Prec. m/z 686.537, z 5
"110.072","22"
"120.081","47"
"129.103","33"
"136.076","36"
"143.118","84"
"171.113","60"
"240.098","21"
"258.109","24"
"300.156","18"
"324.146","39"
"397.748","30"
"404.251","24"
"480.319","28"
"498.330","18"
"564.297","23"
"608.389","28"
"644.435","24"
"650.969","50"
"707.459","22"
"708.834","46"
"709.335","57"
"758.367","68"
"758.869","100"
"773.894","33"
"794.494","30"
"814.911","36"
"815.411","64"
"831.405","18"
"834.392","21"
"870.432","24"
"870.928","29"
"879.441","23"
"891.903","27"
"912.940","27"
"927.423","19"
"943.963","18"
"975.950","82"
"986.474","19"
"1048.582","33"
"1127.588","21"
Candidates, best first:
1. LKYQHTGAVLDC[+57.0215]AFYDPTHAWSGGLDHQLK (confidence 60%)
2. anything else (confidence 40%)
Explained peaks: 110.072 Imm-H, 120.081 Imm-F, 129.103 y1-H2O, 136.076 Imm-Y, 773.894 y14++, 831.405 y15++, 912.940 y16++, 986.474 y17++

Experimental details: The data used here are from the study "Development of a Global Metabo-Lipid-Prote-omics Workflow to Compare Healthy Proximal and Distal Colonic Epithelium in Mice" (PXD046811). The sample was prepared from Mus musculus. Sample conditions: genotype: wild type; health: healthy. Proteins were cut into peptides with trypsin. MS/MS on Q Exactive HF-X, fragmentation by HCD.